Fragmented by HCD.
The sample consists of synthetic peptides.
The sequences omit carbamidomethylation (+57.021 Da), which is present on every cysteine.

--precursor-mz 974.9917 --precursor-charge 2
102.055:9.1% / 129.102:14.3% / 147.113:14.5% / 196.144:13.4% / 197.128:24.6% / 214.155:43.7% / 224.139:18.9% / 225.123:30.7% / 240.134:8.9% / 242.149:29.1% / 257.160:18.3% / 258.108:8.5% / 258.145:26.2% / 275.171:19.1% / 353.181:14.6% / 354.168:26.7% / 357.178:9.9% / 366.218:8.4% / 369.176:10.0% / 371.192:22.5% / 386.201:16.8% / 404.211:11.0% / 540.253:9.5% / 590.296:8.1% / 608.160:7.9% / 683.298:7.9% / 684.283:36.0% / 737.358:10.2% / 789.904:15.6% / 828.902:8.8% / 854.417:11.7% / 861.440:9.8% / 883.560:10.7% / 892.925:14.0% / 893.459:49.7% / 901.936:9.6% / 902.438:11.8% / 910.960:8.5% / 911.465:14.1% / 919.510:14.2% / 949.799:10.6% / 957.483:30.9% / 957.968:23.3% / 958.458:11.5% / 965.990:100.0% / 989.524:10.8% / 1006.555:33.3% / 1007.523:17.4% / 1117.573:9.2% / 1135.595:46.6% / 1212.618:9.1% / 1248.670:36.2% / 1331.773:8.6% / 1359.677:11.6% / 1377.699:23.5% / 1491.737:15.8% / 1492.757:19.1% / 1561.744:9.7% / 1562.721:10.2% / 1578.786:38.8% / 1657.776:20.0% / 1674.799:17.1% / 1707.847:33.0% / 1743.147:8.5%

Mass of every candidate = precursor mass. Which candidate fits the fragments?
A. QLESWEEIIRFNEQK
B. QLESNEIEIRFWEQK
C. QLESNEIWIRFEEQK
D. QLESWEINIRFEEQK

Candidate B: QLESNEIEIRFWEQK.

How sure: high, 99%
Explained peaks:
m/z 102.055: Imm-E
m/z 129.102: y1-H2O
m/z 147.113: y1
m/z 214.155: a2
m/z 224.139: b2-H2O
m/z 225.123: b2-NH3
m/z 242.149: b2
m/z 257.160: y2-H2O
m/z 258.108: internal-EQ
m/z 258.145: y2-NH3
m/z 275.171: y2
m/z 353.181: b3-H2O
m/z 354.168: b3-NH3
m/z 357.178: internal-NEI
m/z 371.192: b3
m/z 386.201: y3-H2O
m/z 404.211: y3
m/z 590.296: y4
m/z 683.298: b6-H2O
m/z 684.283: b6-NH3
m/z 737.358: y5
m/z 789.904: y12(2+)
m/z 828.902: b13-H2O(2+)
m/z 854.417: y13(2+)
m/z 892.925: b14-H2O(2+)
m/z 893.459: y6
m/z 901.936: b14(2+)
m/z 902.438: y14-NH3(2+)
m/z 910.960: y14(2+)
m/z 911.465: y14(2+) M+1
m/z 965.990: precursor-H2O(2+)
m/z 989.524: y7-NH3
m/z 1006.555: y7
m/z 1117.573: y8-H2O
m/z 1135.595: y8
m/z 1212.618: b10
m/z 1248.670: y9
m/z 1359.677: b11
m/z 1377.699: y10
m/z 1491.737: y11
m/z 1561.744: y12-NH3
m/z 1578.786: y12
m/z 1657.776: b13-NH3
m/z 1674.799: b13
m/z 1707.847: y13